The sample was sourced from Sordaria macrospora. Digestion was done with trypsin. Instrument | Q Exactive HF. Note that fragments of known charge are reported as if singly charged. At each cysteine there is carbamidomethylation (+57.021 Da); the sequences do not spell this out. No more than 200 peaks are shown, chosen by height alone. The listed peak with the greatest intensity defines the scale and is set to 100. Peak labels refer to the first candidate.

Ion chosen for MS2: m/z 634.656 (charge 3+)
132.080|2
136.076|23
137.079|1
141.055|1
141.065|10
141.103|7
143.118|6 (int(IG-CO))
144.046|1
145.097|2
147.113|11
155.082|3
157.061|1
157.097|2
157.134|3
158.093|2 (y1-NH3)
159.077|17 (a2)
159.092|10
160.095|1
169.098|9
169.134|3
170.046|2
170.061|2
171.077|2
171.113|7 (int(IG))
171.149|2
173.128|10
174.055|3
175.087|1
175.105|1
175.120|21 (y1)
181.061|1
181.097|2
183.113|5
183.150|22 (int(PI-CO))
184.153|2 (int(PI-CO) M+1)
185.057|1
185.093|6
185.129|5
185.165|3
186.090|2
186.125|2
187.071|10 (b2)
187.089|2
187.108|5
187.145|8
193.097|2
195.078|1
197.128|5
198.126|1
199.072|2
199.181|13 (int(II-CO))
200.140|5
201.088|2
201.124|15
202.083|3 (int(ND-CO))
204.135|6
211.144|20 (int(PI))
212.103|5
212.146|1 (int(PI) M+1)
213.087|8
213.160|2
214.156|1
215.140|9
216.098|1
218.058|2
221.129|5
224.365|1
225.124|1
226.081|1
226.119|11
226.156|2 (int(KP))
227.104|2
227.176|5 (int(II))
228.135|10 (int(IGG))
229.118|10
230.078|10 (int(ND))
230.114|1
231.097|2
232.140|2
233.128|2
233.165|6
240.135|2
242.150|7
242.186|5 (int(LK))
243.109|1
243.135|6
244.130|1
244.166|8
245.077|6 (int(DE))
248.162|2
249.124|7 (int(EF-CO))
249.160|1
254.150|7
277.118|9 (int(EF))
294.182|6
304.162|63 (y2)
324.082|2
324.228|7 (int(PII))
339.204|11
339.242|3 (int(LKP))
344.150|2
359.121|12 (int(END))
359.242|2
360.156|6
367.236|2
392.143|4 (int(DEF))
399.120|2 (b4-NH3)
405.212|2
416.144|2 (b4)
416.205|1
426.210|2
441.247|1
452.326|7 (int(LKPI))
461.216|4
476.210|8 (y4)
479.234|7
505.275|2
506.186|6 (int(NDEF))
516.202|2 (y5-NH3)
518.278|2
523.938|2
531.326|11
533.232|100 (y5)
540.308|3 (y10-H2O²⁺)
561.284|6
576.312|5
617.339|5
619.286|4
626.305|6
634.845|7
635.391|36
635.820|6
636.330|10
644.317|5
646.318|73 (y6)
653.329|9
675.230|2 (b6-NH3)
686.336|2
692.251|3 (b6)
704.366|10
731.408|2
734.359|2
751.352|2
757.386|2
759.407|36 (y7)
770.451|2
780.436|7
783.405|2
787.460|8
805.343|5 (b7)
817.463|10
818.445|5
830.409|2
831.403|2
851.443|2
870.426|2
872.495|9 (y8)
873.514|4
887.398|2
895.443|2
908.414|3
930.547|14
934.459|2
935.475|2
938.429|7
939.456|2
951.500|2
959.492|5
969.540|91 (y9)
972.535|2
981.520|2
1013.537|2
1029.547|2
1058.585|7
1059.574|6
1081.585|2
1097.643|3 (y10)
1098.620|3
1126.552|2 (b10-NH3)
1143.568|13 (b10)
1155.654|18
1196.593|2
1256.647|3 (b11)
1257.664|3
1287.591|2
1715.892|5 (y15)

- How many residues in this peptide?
  It contains 17 residues.

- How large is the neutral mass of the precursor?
  The value is 1900.946 Da, the product of (m/z − 1.00728) and 3.

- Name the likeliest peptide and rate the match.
  GENDEFLKPIIIGGDER (prob. 99%)

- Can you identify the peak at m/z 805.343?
  The ion observed at m/z 805.343 is b7. It represents the first 7 residues (GENDEFL), charge 1+.